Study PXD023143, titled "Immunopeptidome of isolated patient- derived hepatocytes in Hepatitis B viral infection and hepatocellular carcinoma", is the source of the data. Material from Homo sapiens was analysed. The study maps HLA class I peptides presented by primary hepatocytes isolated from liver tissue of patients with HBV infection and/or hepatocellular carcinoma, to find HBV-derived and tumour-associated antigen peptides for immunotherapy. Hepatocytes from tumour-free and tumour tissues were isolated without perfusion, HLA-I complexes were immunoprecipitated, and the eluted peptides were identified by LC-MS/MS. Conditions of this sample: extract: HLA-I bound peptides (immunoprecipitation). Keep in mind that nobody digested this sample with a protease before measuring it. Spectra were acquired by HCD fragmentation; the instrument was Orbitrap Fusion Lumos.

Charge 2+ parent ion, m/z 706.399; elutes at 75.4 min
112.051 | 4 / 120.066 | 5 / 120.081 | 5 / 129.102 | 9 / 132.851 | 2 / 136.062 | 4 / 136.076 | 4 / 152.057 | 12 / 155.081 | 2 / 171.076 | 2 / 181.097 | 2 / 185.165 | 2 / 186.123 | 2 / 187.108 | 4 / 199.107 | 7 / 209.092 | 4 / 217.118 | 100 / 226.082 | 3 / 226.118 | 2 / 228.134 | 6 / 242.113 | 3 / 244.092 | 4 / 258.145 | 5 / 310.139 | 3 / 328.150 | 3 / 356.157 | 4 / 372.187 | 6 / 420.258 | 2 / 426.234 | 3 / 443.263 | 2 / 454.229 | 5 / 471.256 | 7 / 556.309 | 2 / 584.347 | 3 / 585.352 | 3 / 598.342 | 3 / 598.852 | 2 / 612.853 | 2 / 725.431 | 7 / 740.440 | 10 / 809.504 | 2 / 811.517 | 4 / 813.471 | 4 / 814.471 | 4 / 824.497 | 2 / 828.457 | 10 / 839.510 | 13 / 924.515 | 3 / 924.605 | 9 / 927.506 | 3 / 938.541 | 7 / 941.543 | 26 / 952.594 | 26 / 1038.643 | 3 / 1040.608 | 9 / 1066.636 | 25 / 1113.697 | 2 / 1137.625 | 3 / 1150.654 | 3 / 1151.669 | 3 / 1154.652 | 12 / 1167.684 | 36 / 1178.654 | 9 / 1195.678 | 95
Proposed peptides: {"SGLNVLRVINEPT": "99%"}
PTMs: none
Theoretical neutral mass: 1410.7831 Da
Intensity explained: 78%
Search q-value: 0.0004
Source protein: Stress-70 protein, mitochondrial (HSPA9, P38646)
Position in protein: 212-224
Protein's organism: Homo sapiens
Order taken from the database: S1-L3
Labelled peaks:
120.066 y1
199.107 y2-H2O
217.118 y2
226.082 internal NE-H2O
228.134 internal LN
244.092 internal NE
258.145 b3
328.150 y3-H2O
372.187 b4
420.258 b8(2+)
443.263 a5
454.229 b5-NH3
471.256 b5
598.342 b11(2+)
740.440 b7
811.517 a8
828.457 y7
839.510 b8
924.515 y8-NH3
924.605 a9
941.543 y8
952.594 b9
1038.643 a10
1040.608 y9
1066.636 b10
1137.625 y10-NH3
1154.652 y10
1167.684 a11
1178.654 b11-NH3
1195.678 b11